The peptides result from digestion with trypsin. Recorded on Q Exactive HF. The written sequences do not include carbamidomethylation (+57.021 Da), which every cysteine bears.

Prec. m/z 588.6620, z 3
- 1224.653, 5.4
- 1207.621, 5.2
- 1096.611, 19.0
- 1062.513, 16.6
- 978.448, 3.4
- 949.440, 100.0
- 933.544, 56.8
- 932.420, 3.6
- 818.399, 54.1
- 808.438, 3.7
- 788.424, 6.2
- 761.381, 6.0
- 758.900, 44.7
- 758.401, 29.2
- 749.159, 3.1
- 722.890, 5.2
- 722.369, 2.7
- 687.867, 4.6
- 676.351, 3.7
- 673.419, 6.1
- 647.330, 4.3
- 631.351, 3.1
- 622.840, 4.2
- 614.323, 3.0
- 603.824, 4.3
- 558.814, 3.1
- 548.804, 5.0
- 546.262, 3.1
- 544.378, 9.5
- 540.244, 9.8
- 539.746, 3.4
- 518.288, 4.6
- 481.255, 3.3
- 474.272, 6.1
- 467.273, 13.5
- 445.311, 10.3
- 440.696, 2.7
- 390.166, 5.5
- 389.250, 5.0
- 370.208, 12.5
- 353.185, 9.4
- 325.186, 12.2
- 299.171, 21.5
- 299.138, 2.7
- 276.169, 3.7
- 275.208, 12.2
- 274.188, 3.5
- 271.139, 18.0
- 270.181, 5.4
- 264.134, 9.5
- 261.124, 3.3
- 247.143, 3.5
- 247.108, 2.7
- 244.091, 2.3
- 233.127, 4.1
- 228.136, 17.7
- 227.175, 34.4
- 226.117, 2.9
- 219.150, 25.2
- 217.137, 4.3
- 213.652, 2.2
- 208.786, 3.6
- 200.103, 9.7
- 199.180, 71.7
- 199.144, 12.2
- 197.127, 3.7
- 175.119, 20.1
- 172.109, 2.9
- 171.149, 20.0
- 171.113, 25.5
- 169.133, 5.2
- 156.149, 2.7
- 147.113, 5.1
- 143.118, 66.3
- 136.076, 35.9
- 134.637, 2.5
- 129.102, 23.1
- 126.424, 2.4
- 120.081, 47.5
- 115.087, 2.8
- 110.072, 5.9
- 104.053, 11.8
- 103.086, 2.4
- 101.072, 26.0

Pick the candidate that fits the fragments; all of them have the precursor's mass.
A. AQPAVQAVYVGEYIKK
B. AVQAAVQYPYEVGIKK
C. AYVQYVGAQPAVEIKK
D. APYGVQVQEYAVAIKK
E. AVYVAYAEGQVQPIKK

B, that is, AVQAAVQYPYEVGIKK.

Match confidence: 99%
Fragment assignments: a2 = 143.12 | y8 = 933.54 | immonium Y = 136.08 | immonium Q = 101.07 | b2 = 171.11 | y1-H2O = 129.10 | b3 = 299.17 | y9 = 1096.61 | internal QAA = 271.14 | y8^2 = 467.27 | b4 = 370.21 | y2 = 275.21 | y4 = 445.31 | y5 = 544.38 | b4-NH3 = 353.19 | y14-H2O^2 = 788.42 | y6 = 673.42 | internal PYE = 390.17 | internal VGI = 270.18 | y10 = 1224.65 | y10-NH3 = 1207.62 | y1 = 147.11 | y9^2 = 548.80 | y10-H2O^2 = 603.82